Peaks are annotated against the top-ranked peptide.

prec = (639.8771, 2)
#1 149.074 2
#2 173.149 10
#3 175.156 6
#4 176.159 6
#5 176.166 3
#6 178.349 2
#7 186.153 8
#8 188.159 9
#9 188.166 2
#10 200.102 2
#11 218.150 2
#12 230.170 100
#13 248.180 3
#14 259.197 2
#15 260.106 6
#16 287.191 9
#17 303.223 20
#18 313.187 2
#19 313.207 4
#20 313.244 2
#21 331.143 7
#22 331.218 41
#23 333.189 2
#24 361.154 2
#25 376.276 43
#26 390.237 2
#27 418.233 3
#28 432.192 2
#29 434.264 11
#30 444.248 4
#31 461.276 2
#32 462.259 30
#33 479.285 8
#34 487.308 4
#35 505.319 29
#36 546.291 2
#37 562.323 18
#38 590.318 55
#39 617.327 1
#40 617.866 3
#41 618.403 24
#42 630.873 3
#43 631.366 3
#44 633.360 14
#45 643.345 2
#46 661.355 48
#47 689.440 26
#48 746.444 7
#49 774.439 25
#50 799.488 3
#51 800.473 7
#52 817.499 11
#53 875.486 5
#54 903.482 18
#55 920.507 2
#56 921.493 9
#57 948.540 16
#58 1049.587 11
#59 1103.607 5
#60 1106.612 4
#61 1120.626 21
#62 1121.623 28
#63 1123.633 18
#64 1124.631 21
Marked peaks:
230.170,whole tag
590.318,b3
661.355,b4
376.276,y1
331.218,b1
462.259,b2
505.319,y2
689.440,y4
774.439,b5
618.403,y3
303.223,a1
903.482,b6
562.323,a3
948.540,y6
633.360,a4
817.499,y5
434.264,a2
746.444,a5
800.473,y5-NH3
331.143,int. MQA
260.106,int. MQ
875.486,a6
444.248,b2-H2O
487.308,y2-H2O
630.873,precursor-H2O(2+)
799.488,y5-H2O
631.366,precursor-NH3(2+)
200.102,int. QA
643.345,b4-H2O
313.187,int. QAL
Proposed sequence: (tmt)-TMQALEK(tmt) (prob. 0.99)
Mods: a TMT 6/10/11-plex tag on the N-terminus and a TMT 6/10/11-plex tag on K7; Error: -1.8 ppm; Share of listed intensity explained: 73%; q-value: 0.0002; Observed mass: 1277.740 Da; Order not fixed by the main ion series: none

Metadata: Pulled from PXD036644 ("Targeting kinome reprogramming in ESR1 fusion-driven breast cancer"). Species listed for the study: Homo sapiens and Mus musculus. The sample: material: patient-derived xenograft tumor; clinical group: ER-positive breast cancer; fraction: 05. The digesting enzyme was trypsin. Fragmentation by HCD; spectra measured on LTQ Orbitrap.